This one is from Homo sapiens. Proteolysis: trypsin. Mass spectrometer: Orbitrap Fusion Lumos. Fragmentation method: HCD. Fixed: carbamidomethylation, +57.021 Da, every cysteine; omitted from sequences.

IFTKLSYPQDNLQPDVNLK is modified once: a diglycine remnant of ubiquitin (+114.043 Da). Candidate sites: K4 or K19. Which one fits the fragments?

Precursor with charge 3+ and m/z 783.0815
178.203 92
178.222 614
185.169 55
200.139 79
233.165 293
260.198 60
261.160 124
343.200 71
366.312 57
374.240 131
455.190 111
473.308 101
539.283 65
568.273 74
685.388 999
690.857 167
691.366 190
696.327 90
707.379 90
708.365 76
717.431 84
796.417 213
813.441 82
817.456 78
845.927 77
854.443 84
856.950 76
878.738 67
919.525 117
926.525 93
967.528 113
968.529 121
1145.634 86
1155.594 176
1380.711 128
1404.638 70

Fits K4, not K19: y(6) at 685.388, y(12)++ at 690.857 and y(10) at 1155.594. Site = K4; peptide = IFTK(+114.04)LSYPQDNLQPDVNLK.

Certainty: very high, 99%
Peak annotations: y(6) at 685.388, a(2) at 233.165, y(7)-NH3 at 796.417, y(10) at 1155.594, y(12)++ at 690.857, y(3) at 374.240, y(12) at 1380.711, b(2) at 261.160, b(7) iso1 at 968.529, b(7) at 967.528, int. PQDN at 455.190, y(4) at 473.308, y(8) at 926.525, int. PQDNLQ at 696.327, b(5) at 717.431, y(7) at 813.441, int. PQDNL at 568.273, y(6)++ at 343.200, int. PDVNL at 539.283, y(2) at 260.198